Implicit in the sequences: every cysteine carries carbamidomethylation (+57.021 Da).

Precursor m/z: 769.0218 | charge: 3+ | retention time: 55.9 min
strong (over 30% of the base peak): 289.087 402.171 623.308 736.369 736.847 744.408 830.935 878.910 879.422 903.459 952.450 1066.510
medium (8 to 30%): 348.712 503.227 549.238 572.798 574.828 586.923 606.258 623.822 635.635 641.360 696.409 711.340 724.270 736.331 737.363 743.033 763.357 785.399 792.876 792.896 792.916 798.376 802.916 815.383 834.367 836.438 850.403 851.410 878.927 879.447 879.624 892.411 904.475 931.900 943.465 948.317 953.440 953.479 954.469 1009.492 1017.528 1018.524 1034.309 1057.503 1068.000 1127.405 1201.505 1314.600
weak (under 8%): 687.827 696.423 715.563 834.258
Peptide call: [+42.0106]-MDLFGDLPEPERS[+79.9663]PRPAAGK, 99%
Formula: C97H154N27O34PS
Monoisotopic mass: 2304.0610 Da
Precursor mass error: -7.5 ppm
Share of listed intensity explained: 41%
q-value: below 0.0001
Source protein: Integrin-linked kinase-associated serine/threonine phosphatase 2C (ILKAP, Q9H0C8)
Residues: 1-20
Residues whose order the peaks leave open: P10-S13, P14-R15, P16-K20
Peak labels:
  289.087 b2
  348.712 y7^2
  402.171 b3
  549.238 b4
  606.258 b5
  623.308 y11^2
  687.827 y12^2
  696.409 y7
  711.340 y19^3
  736.369 y13^2
  763.357 prec-NH3^3
  792.896 y14^2
  834.367 b7
  850.403 y15^2
  878.927 y16^2
  903.459 y17-H3PO4^2
  931.900 b15^2
  943.465 y17-H2O^2
  952.450 y17^2
  1017.528 y19-H3PO4^2
  1057.503 y19-H2O^2
  1066.510 y19^2

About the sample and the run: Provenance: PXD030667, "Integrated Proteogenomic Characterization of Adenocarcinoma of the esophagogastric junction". The sample under study is from Homo sapiens. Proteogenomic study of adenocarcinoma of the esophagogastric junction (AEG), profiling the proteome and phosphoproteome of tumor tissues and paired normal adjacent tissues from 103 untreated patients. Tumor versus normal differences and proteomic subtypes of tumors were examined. Protease: trypsin. What were the spectra measured on? autoflex.